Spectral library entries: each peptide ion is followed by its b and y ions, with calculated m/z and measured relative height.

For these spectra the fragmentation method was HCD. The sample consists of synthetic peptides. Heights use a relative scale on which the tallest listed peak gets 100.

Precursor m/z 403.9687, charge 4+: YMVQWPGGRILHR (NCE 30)
(175.119 18%) "y(1)"
(295.111 22%) "b(2)"
(302.519 10%) "y(8)^3"
(312.178 2%) "y(2)"
(376.238 2%) "y(6)^2"
(394.180 7%) "b(3)"
(404.749 29%) "y(7)^2"
(425.262 2%) "y(3)"
(453.275 100%) "y(8)^2"
(522.238 2%) "b(4)"
(538.346 3%) "y(4)"
(546.315 17%) "y(9)^2"
(610.344 8%) "y(10)^2"
(659.878 2%) "y(11)^2"

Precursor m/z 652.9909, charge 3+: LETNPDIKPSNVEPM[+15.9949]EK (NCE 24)
(147.113 9%) "y(1)"
(243.134 42%) "b(2)"
(276.155 4%) "y(2)"
(344.182 8%) "b(3)"
(458.225 10%) "b(4)"
(520.244 16%) "y(4)"
(523.745 5%) "y(9)^2"
(587.792 7%) "y(10)^2"
(644.334 26%) "y(11)^2"
(649.286 6%) "y(5)"
(701.848 4%) "y(12)^2"
(748.355 5%) "y(6)"
(750.374 100%) "y(13)^2"
(807.396 17%) "y(14)^2"
(857.919 79%) "y(15)^2"
(862.398 3%) "y(7)"
(922.441 9%) "y(16)^2"
(1046.482 17%) "y(9)"

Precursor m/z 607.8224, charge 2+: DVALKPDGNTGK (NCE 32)
(147.113 5%) "y(1)"
(204.134 8%) "y(2)"
(215.103 36%) "b(2)"
(286.140 71%) "b(3)"
(305.182 5%) "y(3)"
(399.224 9%) "b(4)"
(408.714 9%) "y(8)^2"
(465.256 3%) "y(9)^2"
(476.246 15%) "y(5)"
(500.775 20%) "y(10)^2"
(550.309 8%) "y(11)^2"
(591.273 4%) "y(6)"
(688.326 100%) "y(7)"
(739.398 4%) "b(7)"
(816.421 31%) "y(8)"
(910.463 2%) "b(9)"
(929.505 12%) "y(9)"
(1000.542 14%) "y(10)"
(1068.532 1%) "b(11)"

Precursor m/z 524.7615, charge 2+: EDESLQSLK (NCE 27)
(147.113 71%) "y(1)"
(245.077 18%) "b(2)"
(260.197 14%) "y(2)"
(347.229 76%) "y(3)"
(475.287 80%) "y(4)"
(588.372 57%) "y(5)"
(675.404 100%) "y(6)"
(804.446 48%) "y(7)"
(919.473 30%) "y(8)"

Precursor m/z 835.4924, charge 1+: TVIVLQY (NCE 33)
(182.081 8%) "y(1)"
(201.123 60%) "b(2)"
(310.140 14%) "y(2)"
(314.207 100%) "b(3)"
(413.276 51%) "b(4)"
(423.224 5%) "y(3)"
(526.360 6%) "b(5)"

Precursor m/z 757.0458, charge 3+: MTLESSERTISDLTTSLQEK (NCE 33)
(147.113 31%) "y(1)"
(233.095 63%) "b(2)"
(276.155 21%) "y(2)"
(404.214 19%) "y(3)"
(475.222 6%) "b(4)"
(517.298 19%) "y(4)"
(604.330 30%) "y(5)"
(705.378 35%) "y(6)"
(746.404 9%) "y(13)^2"
(806.425 48%) "y(7)"
(810.926 8%) "y(14)^2"
(833.404 7%) "b(15)^2"
(854.442 22%) "y(15)^2"
(897.958 96%) "y(16)^2"
(919.509 29%) "y(8)"
(962.479 89%) "y(17)^2"
(1019.021 100%) "y(18)^2"
(1034.536 19%) "y(9)"
(1069.545 48%) "y(19)^2"
(1121.568 30%) "y(10)"
(1350.621 9%) "b(12)"

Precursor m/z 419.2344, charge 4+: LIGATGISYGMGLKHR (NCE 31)
(175.119 41%) "y(1)"
(204.131 4%) "y(5)^3"
(227.175 10%) "b(2)"
(277.182 1%) "y(4)^2"
(284.197 10%) "b(3)"
(305.693 16%) "y(5)^2"
(312.178 31%) "y(2)"
(371.213 17%) "y(6)^2"
(399.724 96%) "y(7)^2"
(440.273 35%) "y(3)"
(456.282 2%) "b(5)"
(481.255 53%) "y(8)^2"
(513.303 19%) "b(6)"
(524.771 100%) "y(9)^2"
(553.357 12%) "y(4)"
(581.313 5%) "y(10)^2"
(609.824 6%) "y(11)^2"
(610.378 71%) "y(5)"
(660.348 2%) "y(12)^2"
(741.419 36%) "y(6)"
(798.440 83%) "y(7)"
(961.504 5%) "y(8)"
(1048.536 8%) "y(9)"

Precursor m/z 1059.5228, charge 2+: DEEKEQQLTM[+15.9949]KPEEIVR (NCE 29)
(175.119 27%) "y(1)"
(245.077 18%) "b(2)"
(387.271 18%) "y(3)"
(516.314 18%) "y(4)"
(631.257 27%) "b(5)"
(742.409 100%) "y(6)"
(759.316 18%) "b(6)"
(870.504 36%) "y(7)"
(872.967 27%) "y(14)^2"
(887.374 9%) "b(7)"
(937.488 27%) "y(15)^2"
(1000.458 18%) "b(8)"
(1002.009 18%) "y(16)^2"
(1017.540 18%) "y(8)"
(1118.587 36%) "y(9)"
(1231.672 27%) "y(10)"
(1248.541 9%) "b(10)"
(1359.730 18%) "y(11)"
(1376.636 18%) "b(11)"
(1487.789 18%) "y(12)"
(1616.831 18%) "y(13)"

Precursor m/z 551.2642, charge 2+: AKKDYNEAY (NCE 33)
(182.081 100%) "y(1)"
(200.139 13%) "b(2)"
(253.118 42%) "y(2)"
(328.234 5%) "b(3)"
(360.687 4%) "b(6)^2"
(425.209 28%) "b(7)^2"
(460.727 37%) "b(8)^2"
(515.746 3%) "y(8)^2"
(606.325 12%) "b(5)"
(720.367 14%) "b(6)"
(849.410 33%) "b(7)"
(902.389 19%) "y(7)"
(920.447 21%) "b(8)"
(1030.484 2%) "y(8)"

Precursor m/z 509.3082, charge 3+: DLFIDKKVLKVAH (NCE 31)
(156.077 36%) "y(1)"
(227.114 12%) "y(2)"
(229.118 30%) "b(2)"
(284.184 3%) "y(5)^2"
(326.182 6%) "y(3)"
(333.719 3%) "y(6)^2"
(376.187 15%) "b(3)"
(397.766 2%) "y(7)^2"
(454.277 8%) "y(4)"
(461.813 23%) "y(8)^2"
(480.282 2%) "b(8)^2"
(489.271 1%) "b(4)"
(519.327 27%) "y(9)^2"
(567.361 14%) "y(5)"
(575.869 43%) "y(10)^2"
(600.871 1%) "b(10)^2"
(604.298 1%) "b(5)"
(649.403 100%) "y(11)^2"
(650.405 19%) "b(11)^2"
(666.430 10%) "y(6)"
(685.924 2%) "b(12)^2"
(705.945 1%) "y(12)^2"
(794.525 7%) "y(7)"
(860.488 2%) "b(7)"
(1037.647 2%) "y(9)"

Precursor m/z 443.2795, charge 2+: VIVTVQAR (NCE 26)
(175.119 2%) "y(1)"
(213.160 31%) "b(2)"
(312.228 2%) "b(3)"
(337.203 2%) "y(6)^2"
(374.215 5%) "y(3)"
(473.283 10%) "y(4)"
(574.331 38%) "y(5)"
(673.399 100%) "y(6)"
(786.483 5%) "y(7)"